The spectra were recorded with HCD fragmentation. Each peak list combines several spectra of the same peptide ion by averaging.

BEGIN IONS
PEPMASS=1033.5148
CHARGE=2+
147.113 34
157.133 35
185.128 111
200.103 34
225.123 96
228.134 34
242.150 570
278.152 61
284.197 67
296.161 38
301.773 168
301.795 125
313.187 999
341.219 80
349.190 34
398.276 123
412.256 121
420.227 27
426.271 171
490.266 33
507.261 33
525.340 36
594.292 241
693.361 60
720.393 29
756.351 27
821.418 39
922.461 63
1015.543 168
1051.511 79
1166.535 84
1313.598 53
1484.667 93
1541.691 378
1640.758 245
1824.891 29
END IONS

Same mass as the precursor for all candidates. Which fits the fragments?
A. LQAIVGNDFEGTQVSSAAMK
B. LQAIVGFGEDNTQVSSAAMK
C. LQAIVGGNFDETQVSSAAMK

The answer is C.

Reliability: almost certain, 99%
Peak labels:
y1 147.113
y2 278.152
y3 349.190
y4 420.227
y5 507.261
y6 594.292
y7 693.361
y8 821.418
y9 922.461
y10 1051.511
y11 1166.535
y12 1313.598
y14 1484.667
y15 1541.691
y16 1640.758
y18 1824.891
b2 242.150
b3 313.187
b4 426.271
b5 525.340
b2-NH3 225.123
b3-NH3 296.161
a4 398.276
int(AI-CO) 157.133
int(AI) 185.128
int(QA) 200.103
int(QV) 228.134
int(AIV) 284.197
int(AIVG) 341.219
int(QAIV) 412.256